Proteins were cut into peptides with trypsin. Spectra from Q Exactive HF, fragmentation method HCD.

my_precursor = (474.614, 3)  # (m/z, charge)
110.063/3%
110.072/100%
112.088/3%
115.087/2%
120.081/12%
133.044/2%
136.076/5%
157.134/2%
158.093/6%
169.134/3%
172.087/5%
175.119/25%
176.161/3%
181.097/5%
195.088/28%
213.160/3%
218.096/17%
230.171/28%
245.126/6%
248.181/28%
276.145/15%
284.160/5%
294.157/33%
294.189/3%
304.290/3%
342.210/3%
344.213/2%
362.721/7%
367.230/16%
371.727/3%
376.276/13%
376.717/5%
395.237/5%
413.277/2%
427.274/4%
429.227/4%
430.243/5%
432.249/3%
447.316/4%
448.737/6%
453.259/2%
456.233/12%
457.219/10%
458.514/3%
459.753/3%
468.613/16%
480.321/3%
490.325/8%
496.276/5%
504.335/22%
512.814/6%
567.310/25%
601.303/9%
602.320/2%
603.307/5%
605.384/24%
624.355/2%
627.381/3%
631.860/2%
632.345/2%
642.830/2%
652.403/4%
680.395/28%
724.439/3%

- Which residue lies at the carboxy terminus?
  The residue is lysine (K).

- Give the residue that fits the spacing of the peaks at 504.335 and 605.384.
  Between the peaks lies a gap of 101.049, matching threonine (T), for which the residue mass is 101.048.

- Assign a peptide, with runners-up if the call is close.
  (tmt)-HEAIHTGAK(tmt) (0.99)

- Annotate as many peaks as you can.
  imm. H (110.072), whole tag (230.171), b3++ (284.160), y4-H2O++ (294.189), y5-H2O++ (362.721), b1 (367.230), y5++ (371.727), y1 (376.276), y2 (447.316), b6++ (459.753), precursor-H2O+++ (468.613), b2 (496.276), y3 (504.335), b3 (567.310), y4 (605.384), a4 (652.403), b4 (680.395), y5-H2O (724.439)

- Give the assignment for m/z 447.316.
  That peak, m/z 447.316, is y2: the last 2 residues (AK), charge 1+.

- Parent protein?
  MYC associated zinc finger protein (Maz, A0A8I5YBK6), residues 395 to 403.

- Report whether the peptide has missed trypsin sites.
  It has none.